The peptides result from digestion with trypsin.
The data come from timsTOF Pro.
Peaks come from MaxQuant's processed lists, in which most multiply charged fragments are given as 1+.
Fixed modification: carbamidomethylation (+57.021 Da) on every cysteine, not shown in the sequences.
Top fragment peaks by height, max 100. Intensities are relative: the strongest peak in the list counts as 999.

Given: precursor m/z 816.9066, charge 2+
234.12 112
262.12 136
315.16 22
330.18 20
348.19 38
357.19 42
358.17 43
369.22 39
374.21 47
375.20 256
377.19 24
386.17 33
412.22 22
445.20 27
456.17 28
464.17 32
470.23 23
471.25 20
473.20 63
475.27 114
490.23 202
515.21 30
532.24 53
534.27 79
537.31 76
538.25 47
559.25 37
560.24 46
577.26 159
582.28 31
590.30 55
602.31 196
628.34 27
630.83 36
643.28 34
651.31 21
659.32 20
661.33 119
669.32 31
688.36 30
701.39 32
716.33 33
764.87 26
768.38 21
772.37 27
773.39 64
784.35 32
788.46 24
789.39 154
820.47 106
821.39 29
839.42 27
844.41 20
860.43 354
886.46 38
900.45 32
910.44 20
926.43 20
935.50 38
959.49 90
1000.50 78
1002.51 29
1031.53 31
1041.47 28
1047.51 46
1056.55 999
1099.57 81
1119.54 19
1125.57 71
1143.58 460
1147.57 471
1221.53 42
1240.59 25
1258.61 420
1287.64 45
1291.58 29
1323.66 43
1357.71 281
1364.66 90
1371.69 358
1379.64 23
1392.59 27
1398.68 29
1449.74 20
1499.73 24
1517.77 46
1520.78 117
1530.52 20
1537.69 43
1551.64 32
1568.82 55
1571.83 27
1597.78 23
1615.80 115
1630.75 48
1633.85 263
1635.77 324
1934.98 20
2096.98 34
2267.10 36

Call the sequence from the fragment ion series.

Precursor m/z = 816.9066, charge = 2+, neutral mass = 1631.799 Da.

y series | from C-terminus | start H2O + H+ (19.018):
y? 475.27: +456.25 = an open gap
y? 590.30: +115.03 = D
y? 661.33: +71.03 = A
y? 789.39: +128.06 = Q
y? 860.43: +71.04 = A
y? 959.49: +99.06 = V
y? 1056.55: +97.06 = P
y? 1143.58: +87.03 = S
y? 1258.61: +115.03 = possibly D
y? 1371.69: +113.08 = L/I
The gap from the last y ion to the whole peptide (MH+) is 261.12, which corresponds to perhaps F + N (order unknown)

Take a proton (1.007) as the start and read the b series from the N-terminus:
b2 262.12: +261.11 = perhaps F + N (order unknown)
b3 375.20: +113.08 = L/I
b4 490.23: +115.03 = possibly D
b5 577.26: +87.03 = S
b7 773.39: +196.13 = perhaps P + V (order unknown)
b8 844.41: +71.02 = A

Partial sequence: [261.11 Da]L[115.03 Da]SPVAQAD[456.25 Da]. L is written for L/I.

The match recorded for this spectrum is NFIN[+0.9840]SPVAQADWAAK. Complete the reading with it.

The gap of 261.11 is NF, calculated 261.111.
The gap of 115.03 is N[+0.9840], calculated 115.027.
The gap of 456.25 is WAAK, calculated 456.249.
The peptide's calculated mass is 1631.794 Da.

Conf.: 0.99
Fragment ions:
475.27 y4
590.30 y5
661.33 y6
789.39 y7
860.43 y8
959.49 y9
1056.55 y10
1143.58 y11
1258.61 y12
1371.69 y13
262.12 b2
375.20 b3
490.23 b4
577.26 b5
773.39 b7
844.41 b8
772.37 y7-NH3
471.25 y9-H2O++
1125.57 y11-H2O
1240.59 y12-H2O
357.19 b3-H2O
358.17 b3-NH3
473.20 b4-NH3
559.25 b5-H2O
560.24 b5-NH3
234.12 a2
386.17 internal AQAD
582.28 internal PVAQAD